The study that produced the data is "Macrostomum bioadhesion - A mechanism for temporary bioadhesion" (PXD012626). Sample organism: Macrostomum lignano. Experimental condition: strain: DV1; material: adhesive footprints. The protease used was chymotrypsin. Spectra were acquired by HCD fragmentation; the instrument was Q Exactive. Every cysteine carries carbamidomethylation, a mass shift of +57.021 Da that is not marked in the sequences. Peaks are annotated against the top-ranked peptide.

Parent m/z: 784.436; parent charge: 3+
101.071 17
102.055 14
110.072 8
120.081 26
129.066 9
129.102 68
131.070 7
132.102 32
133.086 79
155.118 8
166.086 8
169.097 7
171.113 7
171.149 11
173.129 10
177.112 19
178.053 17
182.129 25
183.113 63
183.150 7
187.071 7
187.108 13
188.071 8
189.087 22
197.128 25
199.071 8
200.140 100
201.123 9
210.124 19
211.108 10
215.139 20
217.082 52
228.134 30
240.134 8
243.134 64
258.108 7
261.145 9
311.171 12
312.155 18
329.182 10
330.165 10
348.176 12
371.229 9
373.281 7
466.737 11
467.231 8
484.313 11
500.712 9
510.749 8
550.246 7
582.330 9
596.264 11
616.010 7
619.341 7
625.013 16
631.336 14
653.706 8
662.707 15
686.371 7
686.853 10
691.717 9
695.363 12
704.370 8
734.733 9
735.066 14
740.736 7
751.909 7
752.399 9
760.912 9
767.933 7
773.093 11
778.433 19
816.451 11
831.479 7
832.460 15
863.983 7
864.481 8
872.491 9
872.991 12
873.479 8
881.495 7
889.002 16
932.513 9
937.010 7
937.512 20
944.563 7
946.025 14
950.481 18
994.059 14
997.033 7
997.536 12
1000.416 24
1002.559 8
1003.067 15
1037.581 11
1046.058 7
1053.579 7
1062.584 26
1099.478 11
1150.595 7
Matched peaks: 132.102 (y1), 261.145 (y2), 348.176 (y3), 831.479 (y7), 944.563 (y8), 1062.584 (y19²⁺), 228.134 (b2), 329.182 (b3), 778.433 (b7), 950.481 (b9), 1150.595 (b11), 704.370 (b13²⁺), 760.912 (b14²⁺), 881.495 (b16²⁺), 946.025 (b17²⁺), 1002.559 (b18²⁺), 243.134 (y2-H2O), 330.165 (y3-H2O), 1003.067 (y18-H2O²⁺), 1053.579 (y19-H2O²⁺), 210.124 (b2-H2O), 211.108 (b2-NH3), 311.171 (b3-H2O), 312.155 (b3-NH3), 466.737 (b9-H2O²⁺), 467.231 (b9-NH3²⁺), 510.749 (b10-NH3²⁺), 631.336 (b12-NH3²⁺), 695.363 (b13-H2O²⁺), 751.909 (b14-H2O²⁺), 752.399 (b14-NH3²⁺), 816.451 (b15-NH3²⁺), 872.491 (b16-H2O²⁺), 872.991 (b16-NH3²⁺), 937.010 (b17-H2O²⁺), 937.512 (b17-NH3²⁺), 994.059 (b18-NH3²⁺), 101.071 (a1), 200.140 (a2), 173.129 (internal VT-CO), 183.113 (internal VT-H2O), 189.087 (internal SE-CO), 199.071 (internal SE-H2O), 201.123 (internal VT), 217.082 (internal SE), 371.229 (internal LKE), 484.313 (internal LKEI), 102.055 (imm E), 110.072 (imm H)
Potential peptides:
1. QVTVGRHGDSLKEIKIEISEL (prob. 99%)
Chemical formula: C102H175N29O34
Monoisotopic mass: 2350.2856 Da
Share of listed intensity explained: 55%
Bonds covered: 12 of 20
Protein match: Keratin, type II cytoskeletal 2 epidermal (KRT2, P35908)
Taxon: Homo sapiens